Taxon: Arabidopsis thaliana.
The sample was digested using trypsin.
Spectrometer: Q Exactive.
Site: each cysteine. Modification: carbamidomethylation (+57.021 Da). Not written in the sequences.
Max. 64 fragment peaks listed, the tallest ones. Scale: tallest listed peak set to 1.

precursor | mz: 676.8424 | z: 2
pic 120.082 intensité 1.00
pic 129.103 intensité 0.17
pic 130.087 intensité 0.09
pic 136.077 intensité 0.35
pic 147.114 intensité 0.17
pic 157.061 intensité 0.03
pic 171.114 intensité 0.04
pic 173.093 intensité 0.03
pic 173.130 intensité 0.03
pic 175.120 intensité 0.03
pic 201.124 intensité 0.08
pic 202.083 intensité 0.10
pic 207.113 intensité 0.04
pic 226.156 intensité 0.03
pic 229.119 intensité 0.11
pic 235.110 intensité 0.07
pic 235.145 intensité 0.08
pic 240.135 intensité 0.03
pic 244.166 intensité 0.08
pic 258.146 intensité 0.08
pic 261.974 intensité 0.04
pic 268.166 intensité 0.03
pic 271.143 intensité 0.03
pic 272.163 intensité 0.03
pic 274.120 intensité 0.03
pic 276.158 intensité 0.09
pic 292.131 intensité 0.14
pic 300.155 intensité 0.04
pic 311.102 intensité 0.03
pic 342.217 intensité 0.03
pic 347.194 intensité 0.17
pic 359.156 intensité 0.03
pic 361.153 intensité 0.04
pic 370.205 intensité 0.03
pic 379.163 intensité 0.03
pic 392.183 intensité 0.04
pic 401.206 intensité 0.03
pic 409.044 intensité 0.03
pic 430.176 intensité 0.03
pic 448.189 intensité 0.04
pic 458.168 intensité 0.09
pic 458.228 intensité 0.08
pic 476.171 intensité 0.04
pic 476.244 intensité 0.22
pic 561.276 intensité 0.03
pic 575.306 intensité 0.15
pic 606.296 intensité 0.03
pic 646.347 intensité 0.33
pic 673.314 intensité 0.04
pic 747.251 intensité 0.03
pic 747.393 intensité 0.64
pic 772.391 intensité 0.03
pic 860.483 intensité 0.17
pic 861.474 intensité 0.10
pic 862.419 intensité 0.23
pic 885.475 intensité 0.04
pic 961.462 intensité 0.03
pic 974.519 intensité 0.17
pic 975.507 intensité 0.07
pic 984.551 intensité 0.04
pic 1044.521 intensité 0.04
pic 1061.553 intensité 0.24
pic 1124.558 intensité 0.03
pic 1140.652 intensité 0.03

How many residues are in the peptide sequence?
13 amino acid residues.

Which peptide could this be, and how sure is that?
1) SGFSNLTAVEAEK (0.99)

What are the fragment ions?
* 120.082 = Imm-F
* 747.393 = y7+
* 646.347 = y6+
* 1061.553 = y10+
* 476.244 = y4+
* 147.114 = y1+
* 974.519 = y9+
* 347.194 = y3+
* 860.483 = y8+
* 129.103 = y1-H2O+
* 575.306 = y5+
* 292.131 = b3+
* 229.119 = VE internal
* 202.083 = SN internal
* 276.158 = y2+
* 130.087 = y1-NH3+
* 258.146 = y2-H2O+
* 201.124 = VE-CO internal
* 458.228 = y4-H2O+
* 235.110 = FS internal
* 361.153 = b4-H2O+
* 1044.521 = y10-NH3+
* 171.114 = AV internal
* 207.113 = FS-CO internal
* 300.155 = AVE internal
* 401.206 = TAVE internal
* 379.163 = b4+
* 173.093 = TA internal
* 274.120 = b3-H2O+
* 272.163 = TAV internal
* 606.296 = b6+

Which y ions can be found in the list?
y1, y2, y3, y4, y5, y6, y7, y8, y9 and y10.